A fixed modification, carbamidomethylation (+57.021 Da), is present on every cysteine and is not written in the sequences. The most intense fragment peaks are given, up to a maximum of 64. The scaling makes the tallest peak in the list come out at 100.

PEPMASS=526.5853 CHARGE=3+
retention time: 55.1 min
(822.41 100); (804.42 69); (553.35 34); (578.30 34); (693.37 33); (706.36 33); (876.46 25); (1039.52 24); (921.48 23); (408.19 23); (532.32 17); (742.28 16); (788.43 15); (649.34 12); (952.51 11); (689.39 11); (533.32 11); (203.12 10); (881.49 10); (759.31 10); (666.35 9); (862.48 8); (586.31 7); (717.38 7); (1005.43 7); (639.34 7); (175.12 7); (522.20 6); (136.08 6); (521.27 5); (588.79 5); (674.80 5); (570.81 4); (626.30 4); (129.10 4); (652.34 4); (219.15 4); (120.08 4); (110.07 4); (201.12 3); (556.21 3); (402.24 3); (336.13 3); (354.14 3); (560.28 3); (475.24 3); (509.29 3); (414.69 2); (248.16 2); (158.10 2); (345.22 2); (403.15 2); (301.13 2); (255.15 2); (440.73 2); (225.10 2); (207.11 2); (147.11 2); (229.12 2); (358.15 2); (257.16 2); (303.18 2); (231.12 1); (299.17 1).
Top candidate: ANESHYGLGAGICTK
Confidence in the match: 0.99
Next best: nothing close
Formula: C66H104N20O23S; Calculated monoisotopic mass: 1576.7304 Da; Precursor error: +2.3 ppm; Cleavages seen: 11 of 14; Measured neutral mass: 1576.734 Da
What each peak is:
(822.41 100) "unassigned"; (804.42 69) "unassigned"; (553.35 34) "unassigned"; (578.30 34) "y5"; (693.37 33) "unassigned"; (706.36 33) "y7"; (876.46 25) "y9"; (1039.52 24) "y10"; (921.48 23) "unassigned"; (408.19 23) "y3"; (532.32 17) "unassigned"; (742.28 16) "b7-NH3"; (788.43 15) "unassigned"; (649.34 12) "y6"; (952.51 11) "unassigned"; (689.39 11) "unassigned"; (533.32 11) "unassigned"; (203.12 10) "unassigned"; (881.49 10) "unassigned"; (759.31 10) "b7"; (666.35 9) "unassigned"; (862.48 8) "unassigned"; (586.31 7) "unassigned"; (717.38 7) "unassigned"; (1005.43 7) "unassigned"; (639.34 7) "unassigned"; (175.12 7) "unassigned"; (522.20 6) "b5-NH3"; (136.08 6) "imm. Y"; (521.27 5) "y4"; (588.79 5) "y11(2+)"; (674.80 5) "unassigned"; (570.81 4) "unassigned"; (626.30 4) "unassigned"; (129.10 4) "y1-H2O"; (652.34 4) "unassigned"; (219.15 4) "unassigned"; (120.08 4) "unassigned"; (110.07 4) "imm. H"; (201.12 3) "unassigned"; (556.21 3) "unassigned"; (402.24 3) "unassigned"; (336.13 3) "internal-ESH-H2O"; (354.14 3) "internal-ESH"; (560.28 3) "unassigned"; (475.24 3) "unassigned"; (509.29 3) "unassigned"; (414.69 2) "unassigned"; (248.16 2) "y2"; (158.10 2) "unassigned"; (345.22 2) "unassigned"; (403.15 2) "unassigned"; (301.13 2) "unassigned"; (255.15 2) "unassigned"; (440.73 2) "unassigned"; (225.10 2) "unassigned"; (207.11 2) "unassigned"; (147.11 2) "y1"; (229.12 2) "unassigned"; (358.15 2) "internal-HYG"; (257.16 2) "unassigned"; (303.18 2) "unassigned"; (231.12 1) "unassigned"; (299.17 1) "internal-GLGA".

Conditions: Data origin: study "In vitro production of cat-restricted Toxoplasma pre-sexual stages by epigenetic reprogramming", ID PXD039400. The study covers Homo sapiens and Toxoplasma gondii RH. Sample conditions: strain: RH AP2XII-1 mAID / AP2XI-2 mAID; material: infected human foreskin fibroblast cells; genotype: AP2XII-1 and AP2XI-2 conditional double knockdown (auxin-inducible degron); treatment: indole-3-acetic acid (AP2 depletion); time: 48 h; medium: DMEM with 10% fetal bovine serum. The proteins had been digested by trypsin. Spectra from Q Exactive HF.